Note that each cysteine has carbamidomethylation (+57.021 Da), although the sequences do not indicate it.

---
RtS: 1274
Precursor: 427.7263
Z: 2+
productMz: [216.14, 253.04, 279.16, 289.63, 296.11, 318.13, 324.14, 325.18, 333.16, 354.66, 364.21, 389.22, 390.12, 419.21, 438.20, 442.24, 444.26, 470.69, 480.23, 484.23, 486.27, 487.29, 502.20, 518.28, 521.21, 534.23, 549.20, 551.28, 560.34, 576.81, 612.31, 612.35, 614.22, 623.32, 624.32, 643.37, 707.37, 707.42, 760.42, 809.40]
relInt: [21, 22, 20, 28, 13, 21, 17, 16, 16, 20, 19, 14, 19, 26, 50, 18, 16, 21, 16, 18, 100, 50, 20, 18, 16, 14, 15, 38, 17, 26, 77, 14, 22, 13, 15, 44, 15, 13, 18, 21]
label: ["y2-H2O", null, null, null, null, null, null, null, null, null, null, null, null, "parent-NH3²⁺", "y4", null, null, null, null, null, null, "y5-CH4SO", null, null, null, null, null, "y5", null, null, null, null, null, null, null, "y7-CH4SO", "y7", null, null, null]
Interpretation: FGVIGM(ox)SK, highly likely
Calculated mass: 853.4368 Da | Cleavages seen: 3 of 7 | Protein: Oxidoreductase, short-chain dehydrogenase/reductase (BruAb1_1617, Q57BP7) | Measured neutral mass: 853.438 Da

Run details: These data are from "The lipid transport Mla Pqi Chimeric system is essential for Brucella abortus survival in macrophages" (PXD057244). The material is from Brucella abortus. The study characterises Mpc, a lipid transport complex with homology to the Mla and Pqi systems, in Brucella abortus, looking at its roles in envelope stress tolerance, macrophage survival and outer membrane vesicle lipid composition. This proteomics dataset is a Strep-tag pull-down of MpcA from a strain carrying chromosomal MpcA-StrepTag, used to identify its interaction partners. Recorded for this sample: material: cell lysate; extract: Strep-tag affinity pull-down of MpcA (MagStrep XT beads). Protein cleavage by trypsin. Acquisition was done on timsTOF Pro.